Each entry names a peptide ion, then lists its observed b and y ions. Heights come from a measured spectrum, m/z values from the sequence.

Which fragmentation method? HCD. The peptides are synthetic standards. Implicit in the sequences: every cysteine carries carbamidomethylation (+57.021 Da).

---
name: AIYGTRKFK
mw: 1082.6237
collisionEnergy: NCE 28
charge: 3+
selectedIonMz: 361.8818
peaks:
  147.113: 8  # y1
  185.128: 7  # b2
  294.181: 3  # y2
  340.216: 1  # y5++
  368.727: 14  # y6++
  450.259: 100  # y7++
  506.801: 10  # y8++
  679.425: 4  # y5
  736.446: 18  # y6
  899.510: 4  # y7

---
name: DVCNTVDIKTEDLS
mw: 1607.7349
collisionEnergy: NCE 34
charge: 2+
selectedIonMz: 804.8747
peaks:
  106.050: 11  # y1
  215.103: 39  # b2
  219.134: 22  # y2
  375.133: 41  # b3
  489.176: 6  # b4
  564.251: 5  # y5
  590.224: 47  # b5
  692.346: 57  # y6
  805.430: 100  # y7
  917.403: 5  # b8
  920.457: 33  # y8
  1019.526: 17  # y9
  1120.573: 8  # y10
  1234.616: 7  # y11
  1390.615: 11  # b12

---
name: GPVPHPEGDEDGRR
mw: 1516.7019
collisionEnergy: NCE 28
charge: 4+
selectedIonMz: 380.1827
peaks:
  155.081: 17  # b2
  175.119: 4  # y1
  194.624: 26  # y3++
  252.138: 3  # y4++
  254.150: 2  # b3
  316.659: 8  # y5++
  344.156: 15  # y9+++
  388.242: 2  # y3
  389.843: 24  # y10+++
  402.683: 10  # y7++
  422.194: 20  # y11+++
  455.216: 6  # y12+++
  467.205: 10  # y8++
  515.731: 100  # y9++
  584.260: 6  # y10++
  632.787: 4  # y11++

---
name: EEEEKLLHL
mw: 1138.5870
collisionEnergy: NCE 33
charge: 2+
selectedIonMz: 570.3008
peaks:
  132.102: 6  # y1
  259.092: 37  # b2
  269.161: 100  # y2
  312.216: 2  # y5++
  376.737: 4  # y6++
  382.245: 26  # y3
  388.135: 7  # b3
  441.258: 6  # y7++
  495.329: 22  # y4
  504.753: 31  # b8++
  505.779: 10  # y8++
  517.178: 3  # b4
  623.424: 24  # y5
  645.273: 3  # b5
  752.466: 18  # y6
  758.357: 11  # b6
  871.441: 9  # b7
  881.509: 24  # y7
  1008.500: 3  # b8
  1010.552: 3  # y8

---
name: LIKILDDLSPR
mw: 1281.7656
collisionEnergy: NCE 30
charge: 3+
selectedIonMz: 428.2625
peaks:
  175.119: 50  # y1
  227.175: 11  # b2
  272.172: 58  # y2
  355.270: 18  # b3
  359.204: 100  # y3
  406.250: 4  # b7++
  468.354: 12  # b4
  472.288: 47  # y4
  528.806: 33  # y9++
  587.315: 26  # y5
  702.342: 28  # y6
  811.492: 22  # b7
  815.426: 40  # y7
  928.510: 33  # y8

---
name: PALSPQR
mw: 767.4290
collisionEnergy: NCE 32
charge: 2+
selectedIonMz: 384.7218
peaks:
  169.097: 49  # b2
  175.119: 48  # y1
  282.181: 6  # b3
  303.178: 3  # y2
  400.230: 31  # y3
  487.262: 50  # y4
  600.346: 81  # y5
  671.383: 100  # y6

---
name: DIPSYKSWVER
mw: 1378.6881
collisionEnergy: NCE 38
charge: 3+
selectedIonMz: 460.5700
peaks:
  175.119: 30  # y1
  229.118: 9  # b2
  304.162: 14  # y2
  402.722: 16  # y6++
  403.230: 30  # y3
  484.253: 6  # y7++
  527.769: 14  # y8++
  576.296: 7  # y9++
  589.309: 27  # y4
  676.341: 100  # y5
  804.436: 39  # y6
  967.500: 18  # y7
  1054.532: 23  # y8

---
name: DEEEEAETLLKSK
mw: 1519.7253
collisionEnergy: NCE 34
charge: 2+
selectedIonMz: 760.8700
peaks:
  147.113: 7  # y1
  234.145: 38  # y2
  245.077: 100  # b2
  362.240: 39  # y3
  374.119: 42  # b3
  445.271: 1  # y8++
  475.324: 25  # y4
  503.162: 14  # b4
  509.793: 2  # y9++
  574.314: 4  # y10++
  588.408: 11  # y5
  632.205: 7  # b5
  638.835: 6  # y11++
  689.456: 19  # y6
  703.242: 3  # b6
  703.357: 3  # y12++
  818.498: 19  # y7
  832.284: 2  # b7
  889.535: 26  # y8
  933.332: 1  # b8
  1018.578: 20  # y9
  1147.620: 14  # y10
  1276.663: 6  # y11

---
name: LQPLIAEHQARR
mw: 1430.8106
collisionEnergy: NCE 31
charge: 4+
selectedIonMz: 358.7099
peaks:
  175.119: 19  # y1
  242.150: 21  # b2
  265.662: 2  # y4++
  334.191: 27  # y5++
  339.203: 2  # b3
  397.563: 7  # y10+++
  398.712: 10  # y6++
  402.257: 2  # y3
  434.231: 75  # y7++
  452.287: 2  # b4
  490.773: 100  # y8++
  530.316: 5  # y4
  547.315: 75  # y9++
  667.375: 2  # y5

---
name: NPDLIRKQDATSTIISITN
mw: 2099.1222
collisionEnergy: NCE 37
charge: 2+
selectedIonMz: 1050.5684
peaks:
  133.061: 39  # y1
  212.103: 83  # b2
  234.108: 100  # y2
  327.130: 33  # b3
  440.214: 73  # b4
  540.793: 21  # b9++
  553.298: 27  # b5
  576.312: 16  # b10++
  626.836: 19  # b11++
  670.352: 23  # b12++
  709.399: 53  # b6
  720.876: 22  # b13++
  777.418: 18  # b14++
  837.494: 27  # b7
  965.553: 24  # b8
  1080.580: 85  # b9
  1151.617: 20  # b10
  1252.664: 16  # b11

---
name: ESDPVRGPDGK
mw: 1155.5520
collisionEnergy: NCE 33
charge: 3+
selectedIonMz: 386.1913
peaks:
  147.113: 14  # y1
  204.134: 87  # y2
  208.611: 2  # y4++
  315.172: 11  # y6++
  319.161: 5  # y3
  364.706: 17  # y7++
  413.233: 100  # y8++
  416.214: 3  # y4
  470.746: 8  # y9++
  473.235: 10  # y5
  514.262: 3  # y10++
  629.337: 10  # y6
  728.405: 12  # y7
  825.458: 6  # y8

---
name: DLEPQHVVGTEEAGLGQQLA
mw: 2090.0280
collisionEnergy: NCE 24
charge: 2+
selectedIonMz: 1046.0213
peaks:
  203.139: 4  # y2
  229.118: 5  # b2
  331.198: 21  # y3
  358.161: 3  # b3
  459.256: 5  # y4
  516.278: 19  # y5
  629.362: 8  # y6
  686.383: 21  # y7
  703.333: 4  # b13++
  720.331: 3  # b6
  731.844: 18  # b14++
  757.420: 16  # y8
  788.386: 18  # b15++
  816.897: 9  # b16++
  819.400: 18  # b7
  867.444: 45  # y17++
  880.926: 23  # b17++
  886.463: 8  # y9
  918.468: 55  # b8
  931.966: 7  # y18++
  944.955: 100  # b18++
  975.489: 7  # b9
  988.508: 4  # y19++
  1001.497: 96  # b19++
  1015.505: 8  # y10
  1076.537: 10  # b10
  1173.575: 17  # y12
  1205.580: 11  # b11
  1334.622: 9  # b12
  1405.659: 17  # b13
  1462.681: 8  # b14
  1575.765: 11  # b15